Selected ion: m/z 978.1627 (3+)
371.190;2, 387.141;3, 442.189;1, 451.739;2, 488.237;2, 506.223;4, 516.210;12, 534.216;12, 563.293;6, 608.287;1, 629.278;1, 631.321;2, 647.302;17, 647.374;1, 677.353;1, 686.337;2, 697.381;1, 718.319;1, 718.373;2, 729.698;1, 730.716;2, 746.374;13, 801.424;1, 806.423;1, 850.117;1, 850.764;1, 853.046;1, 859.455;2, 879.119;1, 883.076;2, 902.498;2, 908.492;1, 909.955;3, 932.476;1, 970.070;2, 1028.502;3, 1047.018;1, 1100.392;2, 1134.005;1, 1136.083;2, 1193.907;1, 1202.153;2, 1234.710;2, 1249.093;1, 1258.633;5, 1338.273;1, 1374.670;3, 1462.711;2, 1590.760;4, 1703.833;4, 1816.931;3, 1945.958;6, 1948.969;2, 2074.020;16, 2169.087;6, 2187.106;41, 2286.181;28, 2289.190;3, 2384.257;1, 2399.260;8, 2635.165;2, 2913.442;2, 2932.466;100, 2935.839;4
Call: (-17.03)-QSTSFLVLQEILESDGKGDPNKPSGFR (confidence 0.90)
Modified residues: cyclisation to pyroglutamate on the N-terminus
Monoisotopic mass: 2931.4614 Da
Precursor mass error: +1.7 ppm
Explained intensity: 81%
Bonds covered: 11 of 26
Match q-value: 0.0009
Species: Mus musculus
Precursor neutral mass: 2931.466 Da
Ion assignments: 371.190 is internal LQE, 451.739 is y(8)²⁺, 506.223 is a(5), 516.210 is b(5)-H2O, 534.216 is b(5), 563.293 is y(5), 647.302 is b(6), 718.373 is a(7), 746.374 is b(7), 859.455 is b(8), 902.498 is y(8), 1028.502 is y(19)-H2O²⁺, 1374.670 is y(13), 1590.760 is y(15), 1703.833 is y(16), 1816.931 is y(17), 1945.958 is y(18), 2074.020 is y(19), 2169.087 is y(20)-H2O, 2187.106 is y(20), 2286.181 is y(21), 2399.260 is y(22), 2932.466 is parent

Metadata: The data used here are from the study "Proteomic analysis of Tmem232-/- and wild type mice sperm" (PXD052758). The sample was sourced from Mus musculus. Sample details: material: sperm from caudal epididymis; time: 8 weeks old; multiplexed genotypes: Tmem232 knockout and wild type. The proteins were cleaved with trypsin. Tandem mass spectra were obtained on timsTOF Pro. Peaks come from MaxQuant's processed lists, in which most multiply charged fragments are given as 1+.